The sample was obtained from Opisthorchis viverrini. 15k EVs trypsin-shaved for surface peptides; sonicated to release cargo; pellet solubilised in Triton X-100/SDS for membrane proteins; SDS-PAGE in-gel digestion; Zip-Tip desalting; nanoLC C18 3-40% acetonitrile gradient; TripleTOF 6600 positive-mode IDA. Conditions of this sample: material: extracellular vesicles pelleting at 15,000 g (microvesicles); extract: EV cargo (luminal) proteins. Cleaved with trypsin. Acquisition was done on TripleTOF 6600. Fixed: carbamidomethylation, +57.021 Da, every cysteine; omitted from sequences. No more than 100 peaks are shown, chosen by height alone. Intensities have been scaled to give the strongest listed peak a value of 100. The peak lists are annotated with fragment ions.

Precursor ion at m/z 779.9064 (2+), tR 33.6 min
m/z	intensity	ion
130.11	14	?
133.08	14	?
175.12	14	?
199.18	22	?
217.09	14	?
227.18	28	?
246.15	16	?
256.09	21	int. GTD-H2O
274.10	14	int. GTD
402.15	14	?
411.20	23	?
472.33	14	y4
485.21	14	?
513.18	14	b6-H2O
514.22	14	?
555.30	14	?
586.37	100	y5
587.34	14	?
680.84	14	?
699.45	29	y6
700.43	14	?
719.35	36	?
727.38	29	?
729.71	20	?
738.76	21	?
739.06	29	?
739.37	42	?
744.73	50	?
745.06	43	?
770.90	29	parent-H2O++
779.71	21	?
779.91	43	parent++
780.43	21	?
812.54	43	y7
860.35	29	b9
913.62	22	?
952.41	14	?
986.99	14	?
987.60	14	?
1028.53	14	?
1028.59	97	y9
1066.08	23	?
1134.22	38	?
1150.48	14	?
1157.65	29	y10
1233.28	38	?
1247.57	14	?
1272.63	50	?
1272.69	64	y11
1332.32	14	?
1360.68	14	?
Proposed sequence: GAGTDEDTLINILAR, probability 99%
Formula: C65H111N19O25; Calculated monoisotopic mass: 1557.7999 Da; Precursor error: -1.0 ppm; Bond coverage: 7 of 14; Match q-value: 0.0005; Protein: Annexin (T265_08894, A0A074ZC71); Position in protein: 87-101; Protein's organism: Opisthorchis viverrini; Residues whose order the peaks leave open: G1-T4, D7-T8, I12-R15